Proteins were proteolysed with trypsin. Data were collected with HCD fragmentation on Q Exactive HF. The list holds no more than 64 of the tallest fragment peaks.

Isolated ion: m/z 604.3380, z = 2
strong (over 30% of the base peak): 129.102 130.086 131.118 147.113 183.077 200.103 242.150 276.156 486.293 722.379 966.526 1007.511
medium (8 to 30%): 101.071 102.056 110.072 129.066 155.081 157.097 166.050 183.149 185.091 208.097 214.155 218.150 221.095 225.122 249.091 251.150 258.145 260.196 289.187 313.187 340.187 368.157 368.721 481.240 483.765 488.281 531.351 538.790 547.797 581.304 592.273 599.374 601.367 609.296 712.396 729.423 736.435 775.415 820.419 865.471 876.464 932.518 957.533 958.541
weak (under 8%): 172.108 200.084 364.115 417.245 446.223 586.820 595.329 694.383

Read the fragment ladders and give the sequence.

The precursor, m/z 604.3380 with charge state 2+, has neutral mass 1206.661 Da.

y series, read from the C-terminus, starting from water plus a proton (19.018):
y1 147.113: +128.095 = K
y2 276.156: +129.043 = E
y4 486.293: +210.137 = maybe L/I + P; order not shown
y5 599.374: +113.081 = L/I
y6 736.435: +137.061 = H
y7 865.471: +129.036 = E
y8 966.526: +101.055 = T
Delta (MH+ - last y): 241.14 = maybe L/I + Q; order not shown

b ions in order from the N-terminus, measured from a proton (1.007):
b2 242.150: +241.143 = maybe L/I + Q; order not shown
b(n) 609.296: +367.146 = an unread stretch
b(n) 722.379: +113.083 = L/I
b(n) 932.518: +210.139 = maybe L/I + P; order not shown
Whole peptide (MH+, less water) minus the last b ion: 257.14 = maybe E + K, or R + T; order not shown

Reading, N- to C-terminus: <gap 241.143>TEHL<gap 210.139>EK (unresolved stretches are given as masses). Each L may be isoleucine.

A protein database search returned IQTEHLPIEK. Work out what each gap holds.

IQ accounts for the 241.143 gap (calc. 241.143).
PI accounts for the 210.139 gap (calc. 210.137).
The whole peptide comes to 1206.661 Da, against 1206.661 measured.

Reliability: near certain
Matched peaks: 147.11: y1+, 276.16: y2+, 486.29: y4+, 599.37: y5+, 736.44: y6+, 368.72: y6++, 865.47: y7+, 966.53: y8+, 483.77: y8++, 547.80: y9++, 242.15: b2+, 609.30: b5+, 722.38: b6+, 932.52: b8+, 129.10: y1-H2O+, 130.09: y1-NH3+, 258.15: y2-H2O+, 538.79: y9-H2O++, 225.12: b2-NH3+, 592.27: b5-NH3+, 214.16: a2+, 581.30: a5+, 694.38: a6+, 595.33: p-H2O++, 251.15: int. HL, 340.19: int. PIE, 368.16: int. TEH, 481.24: int. TEHL, 101.07: immonium Q, 102.06: immonium E, 110.07: immonium H